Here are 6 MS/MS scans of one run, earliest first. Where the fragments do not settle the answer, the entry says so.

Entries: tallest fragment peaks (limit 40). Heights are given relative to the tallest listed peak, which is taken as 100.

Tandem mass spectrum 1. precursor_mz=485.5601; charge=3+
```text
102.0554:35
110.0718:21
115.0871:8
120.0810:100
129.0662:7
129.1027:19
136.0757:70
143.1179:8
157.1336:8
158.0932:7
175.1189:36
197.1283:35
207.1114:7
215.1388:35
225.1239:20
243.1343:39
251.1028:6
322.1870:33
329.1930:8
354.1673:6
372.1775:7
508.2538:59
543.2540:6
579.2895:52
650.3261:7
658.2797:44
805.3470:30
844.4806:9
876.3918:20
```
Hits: {"DGDRVDFAAGEFR": "almost certain"}
Elemental formula: C62H91N19O22
Peaks accounted for: 175.1189: y1 | 322.1870: y2 | 508.2538: y4 | 579.2895: y5 | 650.3261: y6 | 543.2540: b5 | 658.2797: b6 | 805.3470: b7 | 876.3918: b8 | 158.0932: y1-NH3 | 129.0662: int(AG) | 102.0554: imm E | 120.0810: imm F

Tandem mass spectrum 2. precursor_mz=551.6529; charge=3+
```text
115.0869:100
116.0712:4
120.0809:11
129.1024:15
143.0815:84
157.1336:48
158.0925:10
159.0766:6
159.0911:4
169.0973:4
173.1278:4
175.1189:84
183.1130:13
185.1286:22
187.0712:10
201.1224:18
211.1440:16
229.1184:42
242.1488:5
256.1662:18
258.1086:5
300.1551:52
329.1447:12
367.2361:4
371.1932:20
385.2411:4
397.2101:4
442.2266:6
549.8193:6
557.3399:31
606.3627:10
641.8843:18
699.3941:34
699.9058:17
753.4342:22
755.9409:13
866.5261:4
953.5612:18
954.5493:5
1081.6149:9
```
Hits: {"AALDAIQSIGRPSVVR": "highly likely"}
Elemental formula: C71H125N23O22
Peaks accounted for: 175.1189: y1 | 557.3399: y5 | 549.8193: y10(2+) | 606.3627: y11(2+) | 641.8843: y12(2+) | 699.3941: y13(2+) | 755.9409: y14(2+) | 143.0815: b2 | 256.1662: b3 | 371.1932: b4 | 442.2266: b5 | 158.0925: y1-NH3 | 753.4342: y7-NH3 | 866.5261: y8-NH3 | 953.5612: y9-NH3 | 1081.6149: y10-NH3 | 115.0869: a2 | 157.1336: int(AL-CO) | 159.0766: int(DA-CO) | 173.1278: int(SI-CO) | 183.1130: int(SI-H2O) | 185.1286: int(AL) | 187.0712: int(DA) | 201.1224: int(SI) | 229.1184: int(LD) | 242.1488: int(IQ) | 300.1551: int(ALD)

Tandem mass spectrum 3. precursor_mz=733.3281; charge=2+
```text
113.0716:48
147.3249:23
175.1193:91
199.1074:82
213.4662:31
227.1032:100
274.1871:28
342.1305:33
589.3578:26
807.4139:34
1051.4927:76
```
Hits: {"GMPEDEAM[Oxidation]AMIVR": "more likely than not", "GMPEDEAMAM[Oxidation]IVR": "less likely"}
The site of the modification is ambiguous.
Peaks accounted for for the leading candidate: 175.1193: y1 | 274.1871: y2 | 589.3578: y5 | 807.4139: y7 | 1051.4927: y9 | 199.1074: int(PE-CO) | 227.1032: int(PE) | 342.1305: int(PED)

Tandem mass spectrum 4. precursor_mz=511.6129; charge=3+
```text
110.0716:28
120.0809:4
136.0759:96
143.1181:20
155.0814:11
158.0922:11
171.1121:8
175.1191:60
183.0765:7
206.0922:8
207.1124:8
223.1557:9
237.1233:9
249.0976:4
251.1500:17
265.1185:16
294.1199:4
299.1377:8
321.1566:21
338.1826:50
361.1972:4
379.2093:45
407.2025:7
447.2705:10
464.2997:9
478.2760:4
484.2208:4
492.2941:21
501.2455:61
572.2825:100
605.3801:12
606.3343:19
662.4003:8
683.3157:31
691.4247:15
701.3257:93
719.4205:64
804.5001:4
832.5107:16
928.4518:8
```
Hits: {"LQHLLGGIEAYYR": "almost certain"}
Elemental formula: C71H109N19O19
Peaks accounted for: 175.1191: y1 | 338.1826: y2 | 501.2455: y3 | 572.2825: y4 | 701.3257: y5 | 928.4518: y8 | 379.2093: b3 | 492.2941: b4 | 605.3801: b5 | 662.4003: b6 | 719.4205: b7 | 832.5107: b8 | 158.0922: y1-NH3 | 321.1566: y2-NH3 | 484.2208: y3-NH3 | 683.3157: y5-H2O | 361.1972: b3-H2O | 464.2997: a4 | 691.4247: a7 | 143.1181: int(LG-CO) | 171.1121: int(LG) | 223.1557: int(HL-CO) | 251.1500: int(HL) | 110.0716: imm H | 136.0759: imm Y

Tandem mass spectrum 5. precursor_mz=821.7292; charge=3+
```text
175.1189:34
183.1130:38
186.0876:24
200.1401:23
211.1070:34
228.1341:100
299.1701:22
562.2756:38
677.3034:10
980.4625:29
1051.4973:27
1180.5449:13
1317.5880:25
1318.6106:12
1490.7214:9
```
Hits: {"INAGGTTVLM[Oxidation]ATHEAGFVDQMQR": "highly likely"}
Elemental formula: C103H167N31O35S2
Peaks accounted for: 175.1189: y1 | 562.2756: y4 | 677.3034: y5 | 980.4625: y8 | 1051.4973: y9 | 1180.5449: y10 | 1317.5880: y11 | 228.1341: b2 | 299.1701: b3 | 211.1070: b2-NH3 | 200.1401: a2 | 186.0876: int(NA)

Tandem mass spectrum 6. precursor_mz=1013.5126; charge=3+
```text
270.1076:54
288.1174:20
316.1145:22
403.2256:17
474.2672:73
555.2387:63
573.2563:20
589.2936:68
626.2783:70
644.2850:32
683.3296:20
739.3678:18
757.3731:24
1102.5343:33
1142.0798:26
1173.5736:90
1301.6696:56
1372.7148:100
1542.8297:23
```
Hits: {"GTEEGVAIGPLIDEDAVAKAGELVDDAVER": "highly likely"}
Elemental formula: C129H212N34O50
Peaks accounted for: 403.2256: y3 | 474.2672: y4 | 589.2936: y5 | 1102.5343: y10 | 1173.5736: y11 | 1301.6696: y12 | 1372.7148: y13 | 1542.8297: y15 | 288.1174: b3 | 573.2563: b6 | 644.2850: b7 | 757.3731: b8 | 270.1076: b3-H2O | 555.2387: b6-H2O | 626.2783: b7-H2O | 739.3678: b8-H2O | 316.1145: int(EEG)

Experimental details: Sample source (organism): Microbacterium sp. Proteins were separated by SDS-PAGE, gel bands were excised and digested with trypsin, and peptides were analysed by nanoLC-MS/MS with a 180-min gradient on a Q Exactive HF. Conditions of this sample: strain: HG3. Digest: trypsin. Instrument | Q Exactive HF.